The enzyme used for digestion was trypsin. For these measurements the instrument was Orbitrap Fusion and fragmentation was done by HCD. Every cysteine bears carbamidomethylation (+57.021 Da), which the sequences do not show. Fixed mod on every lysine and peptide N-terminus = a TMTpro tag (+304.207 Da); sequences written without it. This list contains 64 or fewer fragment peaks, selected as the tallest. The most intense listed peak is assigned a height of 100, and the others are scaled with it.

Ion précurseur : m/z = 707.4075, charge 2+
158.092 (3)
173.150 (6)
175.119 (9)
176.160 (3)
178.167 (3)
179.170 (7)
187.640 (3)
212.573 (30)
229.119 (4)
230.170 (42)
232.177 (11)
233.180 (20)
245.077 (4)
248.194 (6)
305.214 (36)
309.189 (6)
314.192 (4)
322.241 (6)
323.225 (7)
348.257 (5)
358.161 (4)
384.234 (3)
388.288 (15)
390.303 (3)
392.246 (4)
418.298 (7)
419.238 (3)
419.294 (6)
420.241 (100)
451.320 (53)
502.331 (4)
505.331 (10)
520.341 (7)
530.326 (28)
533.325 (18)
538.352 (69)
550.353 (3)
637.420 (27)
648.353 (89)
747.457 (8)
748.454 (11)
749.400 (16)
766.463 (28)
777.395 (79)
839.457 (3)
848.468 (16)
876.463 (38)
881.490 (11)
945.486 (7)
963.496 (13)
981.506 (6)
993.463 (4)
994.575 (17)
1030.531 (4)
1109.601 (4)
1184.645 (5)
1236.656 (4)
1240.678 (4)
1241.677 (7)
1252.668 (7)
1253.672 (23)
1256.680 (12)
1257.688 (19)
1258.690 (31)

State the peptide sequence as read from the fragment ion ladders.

The precursor ion at m/z 707.4075 carries charge 2+, so its neutral mass is 1412.800 Da.

The y series is read from the C-terminus and starts from water plus a proton (19.018):
y1 451.320: +432.302 = K(+304.21)
y2 538.352: +87.032 = S
y3 637.420: +99.068 = V
y4 766.463: +129.043 = E
y5 881.490: +115.027 = D
y6 994.575: +113.085 = L/I
Whole peptide (MH+) minus the last y ion: 419.23 = D with the terminal +304.21

b series, read from the N-terminus, beginning at a proton (1.007):
b1 420.241: +419.234 = D with the terminal +304.21
b2 533.325: +113.084 = L/I
b3 648.353: +115.028 = D
b4 777.395: +129.042 = E
b5 876.463: +99.068 = V
b6 963.496: +87.033 = S
Mass difference, last b ion to MH+ minus H2O: 432.30 = K(+304.21)

For the matched peptide, DLDEVSK, the calculated mass is 1412.801 Da. Caveat: nothing in these steps tells L from I.

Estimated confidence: 0.99
Annotated peaks:
229.119	internal-LD
245.077	internal-DE
305.214	intact tag
358.161	internal-LDE
392.246	a1
420.241	b1
451.320	y1
505.331	a2
520.341	y2-H2O
533.325	b2
538.352	y2
637.420	y3
648.353	b3
748.454	y4-H2O
749.400	a4
766.463	y4
777.395	b4
848.468	a5
876.463	b5
881.490	y5
945.486	b6-H2O
963.496	b6
994.575	y6